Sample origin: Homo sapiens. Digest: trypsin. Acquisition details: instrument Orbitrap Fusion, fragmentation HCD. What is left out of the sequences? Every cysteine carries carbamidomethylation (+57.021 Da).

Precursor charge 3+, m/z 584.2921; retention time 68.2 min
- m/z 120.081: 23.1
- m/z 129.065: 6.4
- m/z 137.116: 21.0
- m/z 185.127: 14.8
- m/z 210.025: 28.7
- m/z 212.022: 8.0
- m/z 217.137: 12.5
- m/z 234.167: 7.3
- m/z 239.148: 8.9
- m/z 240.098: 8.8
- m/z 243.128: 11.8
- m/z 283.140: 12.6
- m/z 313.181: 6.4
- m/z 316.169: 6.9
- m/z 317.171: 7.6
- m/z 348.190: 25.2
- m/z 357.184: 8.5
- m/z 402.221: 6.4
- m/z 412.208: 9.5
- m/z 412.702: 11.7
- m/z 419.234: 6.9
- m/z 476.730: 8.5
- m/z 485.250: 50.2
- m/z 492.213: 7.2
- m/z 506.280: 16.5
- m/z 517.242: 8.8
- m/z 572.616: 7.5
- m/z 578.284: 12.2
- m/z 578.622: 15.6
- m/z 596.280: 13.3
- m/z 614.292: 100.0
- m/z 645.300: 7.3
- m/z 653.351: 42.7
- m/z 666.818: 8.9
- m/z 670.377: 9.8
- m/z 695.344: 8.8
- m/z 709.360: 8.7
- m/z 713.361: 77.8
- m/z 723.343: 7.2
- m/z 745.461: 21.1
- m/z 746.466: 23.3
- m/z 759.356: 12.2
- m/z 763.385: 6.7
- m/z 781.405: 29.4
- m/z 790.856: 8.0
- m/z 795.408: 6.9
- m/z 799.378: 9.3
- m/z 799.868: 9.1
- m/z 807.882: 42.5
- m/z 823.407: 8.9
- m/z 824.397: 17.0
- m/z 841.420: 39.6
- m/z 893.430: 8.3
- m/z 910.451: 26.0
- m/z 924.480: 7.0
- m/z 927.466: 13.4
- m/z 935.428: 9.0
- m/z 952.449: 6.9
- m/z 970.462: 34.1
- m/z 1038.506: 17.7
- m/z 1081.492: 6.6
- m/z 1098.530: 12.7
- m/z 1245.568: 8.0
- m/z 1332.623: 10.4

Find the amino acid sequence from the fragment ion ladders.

Charge 3+ and m/z 584.2921 put the neutral mass of the precursor at 1749.854 Da.

y series, read from the C-terminus, beginning at water plus a proton (19.018):
y1 185.127: +166.109 = R(+10.01)
y2 348.190: +163.063 = Y
y3 485.250: +137.060 = H
y4 614.292: +129.042 = E
y5 713.361: +99.069 = V
y6 841.420: +128.059 = Q
y7 970.462: +129.042 = E
y8 1098.530: +128.068 = Q
y10 1332.623: +234.093 = a gap that fits A + Y, or F + S, or H + P (order open)
From: last y ion; to: whole peptide (MH+); difference: 418.24 = a stretch that the mass alone does not identify

Starting from a proton (1.007), the b series reads from the N-terminus:
b ion 234.167: +233.160 = a stretch that the mass alone does not identify
b ion 506.280: +272.113 = a stretch that the mass alone does not identify
b ion 653.351: +147.071 = F
b ion 781.405: +128.054 = Q
b ion 910.451: +129.046 = E
b ion 1038.506: +128.055 = Q

Joining the ladders at b 234.167 and y 1332.623: 185.08 = a gap that fits A + N, or G + Q (order open)
Joining the ladders at b 506.280 and y 1332.623: 87.03 = S

Together the steps give {233.160}{185.08}SFQEQVEHYR[Label:13C(6)15N(4)], with each open stretch written as its mass.

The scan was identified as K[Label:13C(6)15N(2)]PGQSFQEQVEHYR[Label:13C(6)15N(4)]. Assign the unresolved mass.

233.160 Da is K[Label:13C(6)15N(2)]P, whose residues add up to 233.162.
185.08 Da is GQ, whose residues add up to 185.080.
The peptide's calculated mass is 1749.855 Da.

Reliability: 0.99
Peak labels:
120.081	immonium F
185.127	y1
234.167	b2
243.128	y3 2+
283.140	internal-PGQ
348.190	y2
357.184	y5 2+
402.221	b4-NH3
412.208	y6-H2O 2+
412.702	y6-NH3 2+
476.730	y7-H2O 2+
485.250	y3
506.280	b5
517.242	internal-PGQSF
578.284	precursor-H2O 3+
578.622	precursor-NH3 3+
596.280	y4-H2O
614.292	y4
645.300	internal-PGQSFQ
653.351	b6
666.818	y10 2+
695.344	y5-H2O
713.361	y5
759.356	y12 2+
781.405	b7
807.882	y13 2+
823.407	y6-H2O
824.397	y6-NH3
841.420	y6
893.430	b8-NH3
910.451	b8
952.449	y7-H2O
970.462	y7
1038.506	b9
1081.492	y8-NH3
1098.530	y8
1332.623	y10